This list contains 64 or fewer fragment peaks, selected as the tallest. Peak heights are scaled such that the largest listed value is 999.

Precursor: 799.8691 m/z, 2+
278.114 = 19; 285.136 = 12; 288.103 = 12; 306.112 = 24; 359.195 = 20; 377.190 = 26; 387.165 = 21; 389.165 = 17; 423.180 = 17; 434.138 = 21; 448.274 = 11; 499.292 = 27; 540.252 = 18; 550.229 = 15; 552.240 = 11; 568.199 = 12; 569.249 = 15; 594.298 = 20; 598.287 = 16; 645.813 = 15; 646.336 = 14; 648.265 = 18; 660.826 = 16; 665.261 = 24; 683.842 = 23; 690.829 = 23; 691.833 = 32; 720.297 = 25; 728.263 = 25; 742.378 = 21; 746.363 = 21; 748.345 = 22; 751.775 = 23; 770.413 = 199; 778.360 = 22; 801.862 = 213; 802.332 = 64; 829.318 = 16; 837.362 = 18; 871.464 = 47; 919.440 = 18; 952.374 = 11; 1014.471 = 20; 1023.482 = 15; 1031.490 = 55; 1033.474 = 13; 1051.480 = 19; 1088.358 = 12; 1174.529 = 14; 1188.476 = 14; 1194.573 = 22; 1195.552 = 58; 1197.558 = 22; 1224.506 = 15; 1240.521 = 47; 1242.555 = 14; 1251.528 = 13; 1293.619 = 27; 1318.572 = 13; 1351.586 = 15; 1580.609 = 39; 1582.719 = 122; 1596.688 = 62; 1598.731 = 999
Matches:
- SMSVYC(+57.02)TPNK(+72.02)PSR (0.75)
- none of these (0.25)
Peak labels:
278.114 = 19 = a3; 285.136 = 12 = unassigned; 288.103 = 12 = b3-H2O; 306.112 = 24 = b3; 359.195 = 20 = unassigned; 377.190 = 26 = unassigned; 387.165 = 21 = b4-H2O; 389.165 = 17 = unassigned; 423.180 = 17 = unassigned; 434.138 = 21 = unassigned; 448.274 = 11 = unassigned; 499.292 = 27 = unassigned; 540.252 = 18 = unassigned; 550.229 = 15 = b5-H2O; 552.240 = 11 = unassigned; 568.199 = 12 = unassigned; 569.249 = 15 = unassigned; 594.298 = 20 = unassigned; 598.287 = 16 = unassigned; 645.813 = 15 = unassigned; 646.336 = 14 = unassigned; 648.265 = 18 = unassigned; 660.826 = 16 = unassigned; 665.261 = 24 = unassigned; 683.842 = 23 = unassigned; 690.829 = 23 = y11++; 691.833 = 32 = unassigned; 720.297 = 25 = unassigned; 728.263 = 25 = b6; 742.378 = 21 = unassigned; 746.363 = 21 = unassigned; 748.345 = 22 = unassigned; 751.775 = 23 = unassigned; 770.413 = 199 = y6; 778.360 = 22 = unassigned; 801.862 = 213 = unassigned; 802.332 = 64 = unassigned; 829.318 = 16 = b7; 837.362 = 18 = unassigned; 871.464 = 47 = y7; 919.440 = 18 = unassigned; 952.374 = 11 = unassigned; 1014.471 = 20 = y8-NH3; 1023.482 = 15 = unassigned; 1031.490 = 55 = y8; 1033.474 = 13 = unassigned; 1051.480 = 19 = unassigned; 1088.358 = 12 = unassigned; 1174.529 = 14 = unassigned; 1188.476 = 14 = unassigned; 1194.573 = 22 = y9; 1195.552 = 58 = unassigned; 1197.558 = 22 = unassigned; 1224.506 = 15 = unassigned; 1240.521 = 47 = b10; 1242.555 = 14 = unassigned; 1251.528 = 13 = unassigned; 1293.619 = 27 = y10; 1318.572 = 13 = unassigned; 1351.586 = 15 = unassigned; 1580.609 = 39 = unassigned; 1582.719 = 122 = unassigned; 1596.688 = 62 = unassigned; 1598.731 = 999 = p

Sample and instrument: Biological source: Mus musculus. Sample details: material: kidney. Proteins were proteolysed with trypsin. The experiment used timsTOF Pro as its mass spectrometer. Fragment m/z values are singly charged equivalents where a charge could be assigned, and as recorded otherwise.